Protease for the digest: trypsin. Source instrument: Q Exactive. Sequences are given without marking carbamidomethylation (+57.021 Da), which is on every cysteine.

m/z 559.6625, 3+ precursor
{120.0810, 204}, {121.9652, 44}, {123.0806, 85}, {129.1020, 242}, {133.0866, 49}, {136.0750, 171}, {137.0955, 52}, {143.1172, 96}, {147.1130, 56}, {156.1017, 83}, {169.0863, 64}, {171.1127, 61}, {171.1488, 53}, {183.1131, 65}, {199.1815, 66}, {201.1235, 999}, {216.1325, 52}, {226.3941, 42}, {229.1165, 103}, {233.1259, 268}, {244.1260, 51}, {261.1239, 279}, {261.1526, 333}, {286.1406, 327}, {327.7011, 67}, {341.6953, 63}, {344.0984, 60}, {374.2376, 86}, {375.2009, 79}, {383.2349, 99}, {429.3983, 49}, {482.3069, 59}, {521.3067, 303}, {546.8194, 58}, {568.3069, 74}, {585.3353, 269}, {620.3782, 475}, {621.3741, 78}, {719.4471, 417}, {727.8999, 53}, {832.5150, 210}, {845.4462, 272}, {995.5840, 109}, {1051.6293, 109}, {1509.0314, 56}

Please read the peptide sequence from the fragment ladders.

For the precursor at m/z 559.6625 in charge state 3+, the neutral mass is 1675.966 Da.

Stepping through the y ions from the C-terminus, beginning from water plus a proton (19.018):
y1 147.1130: +128.0952 = K
y2 261.1526: +114.0396 = N
y3 374.2376: +113.0850 = L/I
y4 521.3067: +147.0691 = F
y5 620.3782: +99.0715 = V
y6 719.4471: +99.0689 = V
y7 832.5150: +113.0679 = L/I
y8 995.5840: +163.0690 = Y
Step from the last y ion to MH+: 681.39 = an unresolved gap

Start at 1.007 (a proton) and follow the b series from the N-terminus:
b2 216.1325: +215.1252 = tentatively K + S, order unknown
b(n) 585.3353: +369.2028 = an unresolved gap
b(n) 845.4462: +260.1109 = tentatively L/I + M(+15.99), or P + Y, order unknown

From b 585.3353, y 995.5840 and the neutral mass: 97.06 = P

Partial sequence: [gap 215.1252][gap 369.2028]PYLVVFLNK. Read L as L or I.

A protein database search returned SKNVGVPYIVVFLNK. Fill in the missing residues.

- SK: calculated 215.127, observed 215.1252
- NVGV: calculated 369.201, observed 369.2028
Calculated mass 1675.966 Da; observed 1675.966 Da.

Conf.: 0.99
What each peak is: 620.38 (y(5)) | 719.45 (y(6)) | 261.15 (y(2)) | 521.31 (y(4)) | 261.12 (internal PY) | 845.45 (b(8)) | 585.34 (b(6)) | 233.13 (internal PY-CO) | 129.10 (y(1)-H2O) | 832.52 (y(7)) | 120.08 (Imm-F) | 136.08 (Imm-Y) | 995.58 (y(8)) | 374.24 (y(3)) | 375.20 (internal FLN) | 568.31 (b(6)-NH3) | 341.70 (b(7) 2+) | 546.82 (y(9) 2+) | 147.11 (y(1)) | 216.13 (b(2)) | 244.13 (y(2)-NH3)